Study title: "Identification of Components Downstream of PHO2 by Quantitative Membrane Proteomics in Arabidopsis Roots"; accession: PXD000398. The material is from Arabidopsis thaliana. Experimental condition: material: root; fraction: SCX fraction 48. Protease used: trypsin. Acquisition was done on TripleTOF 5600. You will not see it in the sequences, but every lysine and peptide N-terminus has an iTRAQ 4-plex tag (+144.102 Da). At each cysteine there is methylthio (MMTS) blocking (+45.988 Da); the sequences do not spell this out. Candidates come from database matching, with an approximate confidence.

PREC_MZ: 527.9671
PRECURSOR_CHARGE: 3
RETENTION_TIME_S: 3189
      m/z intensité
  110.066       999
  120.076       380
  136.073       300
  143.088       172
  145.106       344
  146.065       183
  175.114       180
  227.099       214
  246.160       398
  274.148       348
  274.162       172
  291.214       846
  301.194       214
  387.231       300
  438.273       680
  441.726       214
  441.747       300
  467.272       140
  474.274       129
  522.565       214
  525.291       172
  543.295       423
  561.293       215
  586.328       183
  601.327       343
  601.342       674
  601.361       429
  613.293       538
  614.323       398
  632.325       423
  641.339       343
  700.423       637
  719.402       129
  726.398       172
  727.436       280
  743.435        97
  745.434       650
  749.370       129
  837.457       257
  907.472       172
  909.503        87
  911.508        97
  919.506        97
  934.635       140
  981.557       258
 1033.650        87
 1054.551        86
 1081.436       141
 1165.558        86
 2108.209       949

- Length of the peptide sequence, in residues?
  Its length is 11 residues.

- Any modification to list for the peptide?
  No reportable modification.

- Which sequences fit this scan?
  ELSSALHVYFK (confidence 0.99)

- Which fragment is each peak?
  291.214 -> y_1, 601.342 -> y_3, 700.423 -> y_4, 274.148 -> b_1, 387.231 -> b_2, 474.274 -> b_3, 561.293 -> b_4, 632.325 -> b_5, 745.434 -> b_6, 441.747 -> b_7^2+, 981.557 -> b_8, 467.272 -> y_6-NH3^2+, 543.295 -> b_4-H2O, 614.323 -> b_5-H2O, 246.160 -> a_1, 136.073 -> imm Y